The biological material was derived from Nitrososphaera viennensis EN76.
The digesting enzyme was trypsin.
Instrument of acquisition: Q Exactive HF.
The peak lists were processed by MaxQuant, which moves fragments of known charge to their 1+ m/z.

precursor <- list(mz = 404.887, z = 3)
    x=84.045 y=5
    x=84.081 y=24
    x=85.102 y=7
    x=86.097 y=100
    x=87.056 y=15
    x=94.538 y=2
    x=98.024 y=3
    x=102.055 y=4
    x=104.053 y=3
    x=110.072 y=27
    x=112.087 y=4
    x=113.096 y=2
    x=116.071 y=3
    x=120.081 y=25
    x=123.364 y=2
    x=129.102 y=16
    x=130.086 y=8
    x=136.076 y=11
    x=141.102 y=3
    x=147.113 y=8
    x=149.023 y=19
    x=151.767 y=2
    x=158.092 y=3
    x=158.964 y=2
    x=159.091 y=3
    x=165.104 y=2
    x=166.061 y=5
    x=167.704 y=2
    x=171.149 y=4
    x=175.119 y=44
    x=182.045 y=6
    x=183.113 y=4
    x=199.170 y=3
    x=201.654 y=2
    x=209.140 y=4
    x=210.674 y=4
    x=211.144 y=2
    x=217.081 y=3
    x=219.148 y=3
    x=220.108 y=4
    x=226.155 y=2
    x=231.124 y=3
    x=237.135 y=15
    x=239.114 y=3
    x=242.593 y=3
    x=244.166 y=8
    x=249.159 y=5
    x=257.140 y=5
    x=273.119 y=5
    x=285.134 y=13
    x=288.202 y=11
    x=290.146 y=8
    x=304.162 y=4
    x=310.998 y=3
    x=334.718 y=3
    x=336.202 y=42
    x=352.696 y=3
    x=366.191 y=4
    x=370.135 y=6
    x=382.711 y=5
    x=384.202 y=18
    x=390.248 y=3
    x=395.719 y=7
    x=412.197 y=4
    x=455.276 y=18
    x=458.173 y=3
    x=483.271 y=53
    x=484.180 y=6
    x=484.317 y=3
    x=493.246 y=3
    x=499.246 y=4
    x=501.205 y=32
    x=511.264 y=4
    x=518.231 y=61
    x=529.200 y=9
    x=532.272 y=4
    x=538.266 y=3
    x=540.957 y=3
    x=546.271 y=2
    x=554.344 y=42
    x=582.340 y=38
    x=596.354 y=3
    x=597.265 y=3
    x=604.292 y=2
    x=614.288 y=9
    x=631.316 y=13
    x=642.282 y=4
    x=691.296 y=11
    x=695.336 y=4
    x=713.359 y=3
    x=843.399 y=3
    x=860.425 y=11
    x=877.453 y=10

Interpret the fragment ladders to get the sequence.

The precursor sits at m/z 404.887 with charge 3+, so the neutral mass is 1211.639 Da.

Take water plus a proton (19.018) as the start and read the y series from the C-terminus:
y1 175.119: +156.101 = R
y2 290.146: +115.027 = D
y4 518.231: +228.085 = a gap, perhaps M + P, or N + N
y5 631.316: +113.085 = L/I
y7 877.453: +246.137 = a gap, perhaps F + V
Subtract the last y ion from the whole peptide (MH+): 335.19 = an open gap

From a start of one proton (1.007), the b ions read from the N-terminal end:
b 336.202: +335.195 = an open gap
b 483.271: +147.069 = F
b 582.340: +99.069 = V

The steps fix <335.195>FVL<228.085>DR, where a mass stands for residues that they leave open. Each L may be isoleucine.

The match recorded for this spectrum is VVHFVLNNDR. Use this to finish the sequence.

335.195 Da is VVH, whose residues add up to 335.196.
228.085 Da is NN, whose residues add up to 228.086.
Its calculated mass is 1211.641 Da, and the precursor gives 1211.639.

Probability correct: 95%
Peak annotations: 175.12 -> y1 | 290.15 -> y2 | 518.23 -> y4 | 631.32 -> y5 | 877.45 -> y7 | 336.20 -> b3 | 483.27 -> b4 | 582.34 -> b5 | 158.09 -> y1-NH3 | 273.12 -> y2-NH3 | 501.21 -> y4-NH3 | 614.29 -> y5-NH3 | 713.36 -> y6-NH3 | 860.43 -> y7-NH3 | 499.25 -> y8-NH3++ | 171.15 -> a2 | 455.28 -> a4 | 554.34 -> a5 | 209.14 -> internal VH-CO | 237.14 -> internal VH | 257.14 -> internal HF-CO | 285.13 -> internal HF | 384.20 -> internal VHF | 86.10 -> immonium L/I | 87.06 -> immonium N | 110.07 -> immonium H | 112.09 -> immonium R-NH3 | 120.08 -> immonium F